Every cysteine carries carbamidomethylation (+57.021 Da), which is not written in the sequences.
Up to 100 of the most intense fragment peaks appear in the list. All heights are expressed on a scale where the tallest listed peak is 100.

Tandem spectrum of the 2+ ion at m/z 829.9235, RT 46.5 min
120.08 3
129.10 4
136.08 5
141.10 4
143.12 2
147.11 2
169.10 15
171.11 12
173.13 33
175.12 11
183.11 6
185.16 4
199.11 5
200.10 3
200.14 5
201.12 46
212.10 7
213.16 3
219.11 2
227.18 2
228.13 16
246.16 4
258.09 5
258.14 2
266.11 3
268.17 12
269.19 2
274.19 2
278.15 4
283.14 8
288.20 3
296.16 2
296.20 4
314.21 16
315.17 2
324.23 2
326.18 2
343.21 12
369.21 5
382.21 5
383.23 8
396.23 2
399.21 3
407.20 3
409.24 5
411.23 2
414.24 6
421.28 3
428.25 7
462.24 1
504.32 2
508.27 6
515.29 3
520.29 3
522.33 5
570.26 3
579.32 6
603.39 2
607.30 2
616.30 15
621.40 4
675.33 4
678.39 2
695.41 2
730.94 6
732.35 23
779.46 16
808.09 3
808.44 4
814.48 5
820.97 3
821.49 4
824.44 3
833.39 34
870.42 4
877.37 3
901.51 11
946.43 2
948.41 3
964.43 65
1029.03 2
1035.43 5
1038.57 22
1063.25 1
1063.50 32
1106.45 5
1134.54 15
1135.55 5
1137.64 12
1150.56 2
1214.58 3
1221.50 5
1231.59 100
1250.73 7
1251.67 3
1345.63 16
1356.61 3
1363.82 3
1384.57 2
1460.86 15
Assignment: SLLNPAVMTGCTAPAR
Chance of being right: 99%
Theoretical neutral mass: 1657.8280 Da; Cleavages seen: 14 of 15; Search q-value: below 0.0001; Protein: Uncharacterized protein (FRAAL1216, Q0RRE2); Protein's organism: Frankia alni; Order not fixed by the main ion series: S1-L2
Annotated peaks:
| m/z | ion |
|---|---|
| 141.10 | int. PA-CO |
| 143.12 | int. AV-CO |
| 169.10 | int. PA |
| 171.11 | int. AV |
| 173.13 | a2+ |
| 175.12 | y1+ |
| 183.11 | b2-H2O+ |
| 200.14 | int. LN-CO |
| 201.12 | b2+ |
| 212.10 | int. NP |
| 227.18 | int. LL |
| 228.13 | int. LN |
| 246.16 | y2+ |
| 268.17 | int. PAV |
| 283.14 | int. NPA |
| 296.20 | b3-H2O+ |
| 314.21 | b3+ |
| 326.18 | y3-NH3+ |
| 343.21 | y3+ |
| 382.21 | int. NPAV |
| 396.23 | int. LNPA |
| 399.21 | int. PAVM |
| 411.23 | b4-NH3+ |
| 414.24 | y4+ |
| 428.25 | b4+ |
| 508.27 | b5-NH3+ |
| 515.29 | y5+ |
| 579.32 | b6-NH3+ |
| 607.30 | y12-H2O++ |
| 616.30 | y12++ |
| 675.33 | y6+ |
| 695.41 | b7+ |
| 732.35 | y7+ |
| 808.44 | b8-H2O+ |
| 833.39 | y8+ |
| 946.43 | y9-H2O+ |
| 964.43 | y9+ |
| 1063.50 | y10+ |
| 1134.54 | y11+ |
| 1231.59 | y12+ |
| 1345.63 | y13+ |

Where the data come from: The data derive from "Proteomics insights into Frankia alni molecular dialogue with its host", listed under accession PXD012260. The sample originates from Frankia alni ACN14a. Digestion enzyme: trypsin. Run on Q Exactive.